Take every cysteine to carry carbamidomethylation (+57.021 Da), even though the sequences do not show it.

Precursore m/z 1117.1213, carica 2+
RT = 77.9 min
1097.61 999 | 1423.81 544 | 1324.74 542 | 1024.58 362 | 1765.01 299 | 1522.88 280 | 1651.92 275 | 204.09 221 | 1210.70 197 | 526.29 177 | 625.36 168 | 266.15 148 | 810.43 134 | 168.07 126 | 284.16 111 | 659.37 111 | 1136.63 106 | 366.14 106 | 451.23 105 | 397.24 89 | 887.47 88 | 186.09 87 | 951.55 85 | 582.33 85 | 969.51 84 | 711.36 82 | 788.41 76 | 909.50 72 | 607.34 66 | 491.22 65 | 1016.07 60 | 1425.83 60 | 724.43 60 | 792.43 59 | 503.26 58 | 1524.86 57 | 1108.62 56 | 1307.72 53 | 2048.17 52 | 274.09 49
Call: GQPSVLQ(deam)VVNLPIVERPVCK
ID confidence: very high
Could also be: -
PTMs: deamidation on Q7 | Precursor mass error: -0.9 ppm | Cleavages seen: 12 of 19 | Protein: Prothrombin (F2, P00734) | Protein positions: 518-537 | Taxon: Homo sapiens | Neutral mass: 2232.228 Da | Order not fixed by the main ion series: G1-Q2, P3-V5, P12-I13, P17-K20
Peak annotations:
186.09 → b2
266.15 → int. PSV-18
284.16 → int. PSV
397.24 → int. PSVL
451.23 → b5-18
503.26 → y4
526.29 → int. PSVLQ(deam)
582.33 → b6
625.36 → int. PSVLQ(deam)V
659.37 → y5
711.36 → b7
788.41 → y6
792.43 → b8-18
810.43 → b8
887.47 → y7
909.50 → b9
1016.07 → y18-17^2
1024.58 → y18^2
1097.61 → y9
1108.62 → precursor-17^2
1136.63 → b11
1210.70 → y10
1307.72 → y11-17
1324.74 → y11
1423.81 → y12
1522.88 → y13
1651.92 → y14
1765.01 → y15
2048.17 → y18

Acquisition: Biological source: Homo sapiens. Conditions of this sample: material: depleted plasma; treatment: adalimumab; clinical group: axial spondyloarthritis, non-responder. Protease: trypsin. Recorded on Q Exactive HF.